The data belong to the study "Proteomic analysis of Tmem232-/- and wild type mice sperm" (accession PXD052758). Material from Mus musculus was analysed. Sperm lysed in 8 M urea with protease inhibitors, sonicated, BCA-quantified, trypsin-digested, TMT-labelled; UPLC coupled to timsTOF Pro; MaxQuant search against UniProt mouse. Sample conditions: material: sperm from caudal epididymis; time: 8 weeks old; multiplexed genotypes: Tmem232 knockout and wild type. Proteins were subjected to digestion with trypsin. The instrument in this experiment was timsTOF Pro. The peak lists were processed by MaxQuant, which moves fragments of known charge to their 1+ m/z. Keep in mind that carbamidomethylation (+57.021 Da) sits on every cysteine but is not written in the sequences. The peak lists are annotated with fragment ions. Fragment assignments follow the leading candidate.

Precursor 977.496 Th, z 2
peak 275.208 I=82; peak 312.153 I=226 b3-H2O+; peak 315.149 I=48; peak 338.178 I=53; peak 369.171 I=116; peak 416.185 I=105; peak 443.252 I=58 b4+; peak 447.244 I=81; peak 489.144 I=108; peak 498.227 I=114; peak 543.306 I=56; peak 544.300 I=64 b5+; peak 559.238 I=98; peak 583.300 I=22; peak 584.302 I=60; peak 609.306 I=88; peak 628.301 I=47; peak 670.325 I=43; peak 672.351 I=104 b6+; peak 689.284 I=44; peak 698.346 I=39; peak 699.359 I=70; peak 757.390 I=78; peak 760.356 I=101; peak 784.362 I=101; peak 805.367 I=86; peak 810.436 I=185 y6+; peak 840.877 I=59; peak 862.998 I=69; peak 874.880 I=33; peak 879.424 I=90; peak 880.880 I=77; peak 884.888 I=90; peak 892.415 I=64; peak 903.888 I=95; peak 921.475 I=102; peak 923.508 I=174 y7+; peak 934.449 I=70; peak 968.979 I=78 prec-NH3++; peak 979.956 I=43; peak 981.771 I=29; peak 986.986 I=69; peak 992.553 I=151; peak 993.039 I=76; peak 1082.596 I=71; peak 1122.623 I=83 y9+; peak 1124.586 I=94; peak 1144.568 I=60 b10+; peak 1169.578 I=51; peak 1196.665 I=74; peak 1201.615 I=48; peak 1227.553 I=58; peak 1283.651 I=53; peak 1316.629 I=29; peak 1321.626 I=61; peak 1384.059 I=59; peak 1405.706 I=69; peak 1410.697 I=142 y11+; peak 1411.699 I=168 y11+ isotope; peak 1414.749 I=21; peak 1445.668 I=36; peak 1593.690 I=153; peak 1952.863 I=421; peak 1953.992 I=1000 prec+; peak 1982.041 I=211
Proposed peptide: DTLITQCAQILACYRK
Match confidence: 90%
Also possible: none close
Chemical formula: C83H140N24O26S2; Bond coverage: 6 of 15; Neutral mass: 1952.977 Da